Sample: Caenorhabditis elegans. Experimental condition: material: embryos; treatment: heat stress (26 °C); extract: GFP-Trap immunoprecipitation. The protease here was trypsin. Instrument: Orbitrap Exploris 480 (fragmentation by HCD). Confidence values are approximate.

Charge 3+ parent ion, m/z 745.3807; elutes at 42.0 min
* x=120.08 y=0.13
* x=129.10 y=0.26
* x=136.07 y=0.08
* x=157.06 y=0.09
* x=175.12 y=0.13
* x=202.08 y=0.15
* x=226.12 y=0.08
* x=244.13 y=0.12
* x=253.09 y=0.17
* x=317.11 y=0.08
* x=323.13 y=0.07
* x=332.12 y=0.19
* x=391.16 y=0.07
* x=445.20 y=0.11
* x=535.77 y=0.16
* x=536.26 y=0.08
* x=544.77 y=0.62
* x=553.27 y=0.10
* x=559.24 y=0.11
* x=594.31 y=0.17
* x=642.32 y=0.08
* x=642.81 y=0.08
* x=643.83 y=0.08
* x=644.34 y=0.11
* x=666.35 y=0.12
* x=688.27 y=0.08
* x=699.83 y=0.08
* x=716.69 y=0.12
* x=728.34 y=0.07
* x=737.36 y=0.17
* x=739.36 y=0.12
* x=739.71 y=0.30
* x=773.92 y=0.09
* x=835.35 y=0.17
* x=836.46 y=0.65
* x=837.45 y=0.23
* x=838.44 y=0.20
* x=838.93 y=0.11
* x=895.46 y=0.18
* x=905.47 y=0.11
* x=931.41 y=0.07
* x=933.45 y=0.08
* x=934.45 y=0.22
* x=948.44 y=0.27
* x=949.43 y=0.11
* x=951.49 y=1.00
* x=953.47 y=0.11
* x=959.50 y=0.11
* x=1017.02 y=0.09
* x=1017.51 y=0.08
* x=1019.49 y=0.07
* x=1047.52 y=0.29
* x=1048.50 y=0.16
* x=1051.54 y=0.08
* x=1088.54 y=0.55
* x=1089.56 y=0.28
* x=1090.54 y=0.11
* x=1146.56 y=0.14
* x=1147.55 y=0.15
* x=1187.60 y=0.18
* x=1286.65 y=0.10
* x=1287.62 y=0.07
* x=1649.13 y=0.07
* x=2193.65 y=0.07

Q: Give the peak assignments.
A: 120.08 [Imm-F], 136.07 [Imm-Y], 175.12 [y1], 202.08 [b2], 244.13 [DK internal], 253.09 [HN(+0.98) internal], 317.11 [b3], 445.20 [b4], 535.77 [y9-18^2+], 536.26 [y4-17], 544.77 [y9^2+], 553.27 [y4], 559.24 [b5], 594.31 [y10^2+], 642.32 [b11^2+], 643.83 [y11^2+], 666.35 [y5], 688.27 [b6], 699.83 [b12^2+], 728.34 [b13^2+], 739.36 [prec-18^3+], 739.71 [prec-17^3+], 773.92 [y13^2+], 835.35 [b7], 836.46 [y7], 838.44 [y14^2+], 895.46 [y15^2+], 931.41 [b8-17], 934.45 [y8-17], 948.44 [b8], 951.49 [y8], 959.50 [y16^2+], 1017.02 [y17^2+], 1047.52 [b9], 1088.54 [y9], 1146.56 [b10], 1187.60 [y10], 1286.65 [y11]

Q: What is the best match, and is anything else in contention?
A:
  SNDKNEFLVVHN(+0.98)GIITNYR	99%